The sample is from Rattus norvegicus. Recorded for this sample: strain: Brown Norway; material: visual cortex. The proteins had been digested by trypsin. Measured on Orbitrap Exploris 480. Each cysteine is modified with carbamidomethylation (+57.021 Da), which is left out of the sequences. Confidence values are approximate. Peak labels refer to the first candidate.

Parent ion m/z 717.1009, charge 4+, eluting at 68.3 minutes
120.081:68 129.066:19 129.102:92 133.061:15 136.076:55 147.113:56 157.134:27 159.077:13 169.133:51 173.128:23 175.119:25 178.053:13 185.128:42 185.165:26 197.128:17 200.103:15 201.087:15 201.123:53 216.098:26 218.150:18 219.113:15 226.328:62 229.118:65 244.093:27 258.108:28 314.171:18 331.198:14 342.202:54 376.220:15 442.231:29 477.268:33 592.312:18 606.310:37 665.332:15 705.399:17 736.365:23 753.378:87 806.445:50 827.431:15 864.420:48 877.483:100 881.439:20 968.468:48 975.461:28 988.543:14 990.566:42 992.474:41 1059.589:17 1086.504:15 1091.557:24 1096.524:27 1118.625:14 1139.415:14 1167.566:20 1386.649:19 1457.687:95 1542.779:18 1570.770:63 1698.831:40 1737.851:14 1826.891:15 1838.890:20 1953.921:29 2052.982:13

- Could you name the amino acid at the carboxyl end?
  K (lysine).

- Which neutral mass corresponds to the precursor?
  It is 2864.374 Da, since (m/z − 1.00728) × 4 gives that value.

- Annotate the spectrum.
  147.113 y1 +K | 218.150 y2 +A | 376.220 y4 +SA | 477.268 y5 +T | 606.310 y6 +E | 753.378 y7 +F | 881.439 y8 +Q | 968.468 y9 +S | 1096.524 y11 +GA | 1167.566 y12 +A | 244.093 b2 +DQ | 1386.649 b12 | 1457.687 b13 +A | 1570.770 b14 +L | 1698.831 b15 +Q | 1826.891 b17 +AG | 129.102 y1-H2O | 201.123 y2-NH3 | 216.098 a2 | 1542.779 a14 | 129.066 internal AG | 157.134 internal AL-CO | 159.077 internal AS | 185.128 internal AL | 200.103 internal QA | 229.118 internal LD | 258.108 internal ADA | 120.081 imm. F

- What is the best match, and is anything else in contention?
  DQKLSELDDRADALQAGASQFETSAAK
Match confidence: 99%

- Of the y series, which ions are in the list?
  y1, y2, y4, y5, y6, y7, y8, y9, y11 and y12.

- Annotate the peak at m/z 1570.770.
  The m/z 1570.770 peak is b14, meaning the first 14 residues (DQKLSELDDRADAL), charge 1+.